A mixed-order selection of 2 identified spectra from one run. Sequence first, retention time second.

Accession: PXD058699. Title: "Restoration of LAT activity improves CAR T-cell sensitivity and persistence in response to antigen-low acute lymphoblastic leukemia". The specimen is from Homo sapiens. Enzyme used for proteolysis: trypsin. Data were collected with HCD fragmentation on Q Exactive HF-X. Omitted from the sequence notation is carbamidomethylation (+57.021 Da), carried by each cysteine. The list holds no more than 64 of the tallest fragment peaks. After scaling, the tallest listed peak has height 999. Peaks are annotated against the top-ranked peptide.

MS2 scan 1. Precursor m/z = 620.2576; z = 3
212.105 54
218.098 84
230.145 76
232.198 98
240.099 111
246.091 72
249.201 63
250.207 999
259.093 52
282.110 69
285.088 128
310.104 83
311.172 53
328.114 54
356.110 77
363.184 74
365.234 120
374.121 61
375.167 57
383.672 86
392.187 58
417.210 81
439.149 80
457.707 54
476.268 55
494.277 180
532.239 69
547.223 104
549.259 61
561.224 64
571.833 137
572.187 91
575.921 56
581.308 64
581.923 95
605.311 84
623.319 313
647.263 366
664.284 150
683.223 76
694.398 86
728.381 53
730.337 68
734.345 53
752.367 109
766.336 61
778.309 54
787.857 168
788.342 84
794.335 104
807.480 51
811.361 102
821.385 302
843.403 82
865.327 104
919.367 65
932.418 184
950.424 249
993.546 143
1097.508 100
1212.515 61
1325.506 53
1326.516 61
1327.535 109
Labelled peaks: 232.198 y2-H2O | 250.207 y2 | 259.093 internal-EE | 356.110 internal-EED-H2O | 363.184 internal-DK[Label:2H(4)]D | 365.234 y3 | 374.121 internal-EED | 417.210 b3-NH3 | 476.268 y4-H2O | 494.277 y4 | 532.239 b4-NH3 | 549.259 b4 | 605.311 y5-H2O | 623.319 y5 | 647.263 b5-NH3 | 664.284 b5 | 730.337 y12-H3PO4++ | 734.345 y6-H2O | 752.367 y6 | 787.857 y13-H3PO4++ | 794.335 b6-NH3 | 811.361 b6 | 821.385 y7-H3PO4 | 919.367 y7 | 950.424 y8-H3PO4 | 1097.508 y9-H3PO4 | 1212.515 y10-H3PO4 | 1327.535 y11-H3PO4
Hits:
#1 WDK[Label:2H(4)]DDFES[Phospho]EEEDVK[Label:2H(4)] (secure)
Retention time: 59.7 min

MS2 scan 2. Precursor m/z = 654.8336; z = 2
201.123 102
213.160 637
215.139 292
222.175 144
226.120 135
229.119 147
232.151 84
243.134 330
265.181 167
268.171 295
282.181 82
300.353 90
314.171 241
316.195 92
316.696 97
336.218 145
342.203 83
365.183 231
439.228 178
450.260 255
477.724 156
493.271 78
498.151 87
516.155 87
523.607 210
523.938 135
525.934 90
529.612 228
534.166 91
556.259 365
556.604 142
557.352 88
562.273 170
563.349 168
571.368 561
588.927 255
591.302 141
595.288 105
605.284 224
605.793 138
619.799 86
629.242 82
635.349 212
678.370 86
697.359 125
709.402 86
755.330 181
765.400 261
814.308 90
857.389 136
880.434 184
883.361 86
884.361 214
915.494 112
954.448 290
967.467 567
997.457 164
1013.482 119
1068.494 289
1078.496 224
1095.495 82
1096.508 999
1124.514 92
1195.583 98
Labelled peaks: 213.160 b2 | 265.181 y2 | 336.218 y3 | 342.203 b3 | 450.260 y4 | 563.349 y5 | 678.370 y6 | 765.400 y7 | 880.434 y8 | 967.467 y9 | 1078.496 y10-H2O | 1096.508 y10 | 1195.583 y11
Hits:
#1 LVESDSDINANK[Label:2H(4)] (secure)
Retention time: 25.1 min